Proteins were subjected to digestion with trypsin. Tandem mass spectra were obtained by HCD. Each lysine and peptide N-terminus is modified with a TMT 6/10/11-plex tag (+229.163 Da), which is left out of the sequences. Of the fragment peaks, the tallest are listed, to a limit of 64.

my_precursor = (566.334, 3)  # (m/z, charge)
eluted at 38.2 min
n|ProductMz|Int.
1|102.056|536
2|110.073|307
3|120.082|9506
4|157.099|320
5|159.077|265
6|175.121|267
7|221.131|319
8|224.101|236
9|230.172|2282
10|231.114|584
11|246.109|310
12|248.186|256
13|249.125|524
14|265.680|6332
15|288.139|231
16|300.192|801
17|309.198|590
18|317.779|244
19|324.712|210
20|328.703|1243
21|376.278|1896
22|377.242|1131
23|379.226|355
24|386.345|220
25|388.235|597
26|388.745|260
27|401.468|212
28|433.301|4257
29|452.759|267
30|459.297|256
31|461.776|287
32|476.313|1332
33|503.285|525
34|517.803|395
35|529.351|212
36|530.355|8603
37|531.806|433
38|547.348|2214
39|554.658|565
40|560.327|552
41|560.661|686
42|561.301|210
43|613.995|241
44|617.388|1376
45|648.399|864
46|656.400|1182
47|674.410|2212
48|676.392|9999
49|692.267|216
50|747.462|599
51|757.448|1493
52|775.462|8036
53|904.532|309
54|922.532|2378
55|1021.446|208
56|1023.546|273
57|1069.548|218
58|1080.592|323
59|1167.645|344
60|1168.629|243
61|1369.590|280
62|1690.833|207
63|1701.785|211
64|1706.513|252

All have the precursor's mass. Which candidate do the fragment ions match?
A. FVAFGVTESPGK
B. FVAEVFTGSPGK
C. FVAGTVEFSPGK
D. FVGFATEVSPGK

It's B: FVAEVFTGSPGK.

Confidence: confident
What each peak is:
y1 +K	376.278
y2 +G	433.301
y3 +P	530.355
y3 2+	265.680
y4 +S	617.388
y4 2+	309.198
y5 +G	674.410
y6 2+ +T	388.235
b1 +F	377.242
b2 +V	476.313
b3 +A	547.348
b4 +E	676.392
b5 +V	775.462
b6 +F	922.532
b8 +TG	1080.592
b9 +S	1167.645
y4-H2O 2+	300.192
y5-H2O	656.400
y5-H2O 2+	328.703
y6-H2O 2+	379.226
y7-H2O 2+	452.759
b5-H2O	757.448
b6-H2O	904.532
a4	648.399
parent-H2O 3+	560.327
parent-NH3 3+	560.661
int TG	159.077
int FT-CO	221.131
int FT-H2O	231.114
int TGS	246.109
int FT	249.125
immonium E	102.056
immonium F	120.082
cleaved tag	230.172